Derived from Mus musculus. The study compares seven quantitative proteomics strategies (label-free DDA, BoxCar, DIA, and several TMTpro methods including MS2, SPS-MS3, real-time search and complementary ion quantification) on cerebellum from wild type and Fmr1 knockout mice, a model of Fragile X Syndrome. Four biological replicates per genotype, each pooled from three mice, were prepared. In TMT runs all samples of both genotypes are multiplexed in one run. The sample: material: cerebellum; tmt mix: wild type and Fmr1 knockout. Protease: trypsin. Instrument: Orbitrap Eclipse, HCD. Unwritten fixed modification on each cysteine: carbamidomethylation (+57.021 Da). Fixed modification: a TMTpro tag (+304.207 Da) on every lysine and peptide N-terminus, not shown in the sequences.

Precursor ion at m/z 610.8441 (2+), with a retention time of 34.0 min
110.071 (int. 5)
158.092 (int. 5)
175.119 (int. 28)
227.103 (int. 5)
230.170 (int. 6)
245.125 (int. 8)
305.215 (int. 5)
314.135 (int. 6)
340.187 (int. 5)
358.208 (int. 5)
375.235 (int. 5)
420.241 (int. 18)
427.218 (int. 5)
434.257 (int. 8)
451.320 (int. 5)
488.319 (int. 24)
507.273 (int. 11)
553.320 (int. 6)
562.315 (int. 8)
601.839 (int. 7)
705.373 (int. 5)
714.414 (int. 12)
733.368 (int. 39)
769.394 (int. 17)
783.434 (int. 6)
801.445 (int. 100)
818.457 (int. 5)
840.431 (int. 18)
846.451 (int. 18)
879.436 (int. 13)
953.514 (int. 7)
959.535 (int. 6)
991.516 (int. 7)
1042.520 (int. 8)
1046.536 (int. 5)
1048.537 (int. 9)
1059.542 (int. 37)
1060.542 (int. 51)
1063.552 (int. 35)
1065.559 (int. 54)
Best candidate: DSPEILSR
Probability: 99%
Alternative assignments: -
Modified residues: only the fixed ones
Formula: C46[13C]7H90N12[15N]2O18
Calculated mass: 1219.6733 Da
Explained intensity: 52%
Cleavages seen: 6 of 7
From protein: Alsin (Als2, Q920R0)
Residues: 1328-1335
Organism: Mus musculus
Neutral mass: 1219.674 Da
Residues the ladder does not order: P3-E4
Identified fragments: 801.45 is y7; 733.37 is b4; 175.12 is y1; 488.32 is y4; 846.45 is b5; 420.24 is b1; 714.41 is y6; 507.27 is b2; 245.13 is y2-NH3; 601.84 is precursor-H2O^2; 783.43 is y7-H2O; 314.14 is int SPE; 959.54 is b6; 227.10 is int PE; 340.19 is int PEI; 158.09 is y1-NH3; 705.37 is a4; 358.21 is y3-NH3; 375.24 is y3; 305.22 is intact tag; 818.46 is a5; 427.22 is int SPEI
Probably mixed in: EQTSELASELQHR, 3+, precursor 611.32. Ions: 553.32 is y4; 562.32 is b2; 769.39 is y6; 840.43 is y7; 879.44 is b5; 953.51 is y8; 1063.55 is b7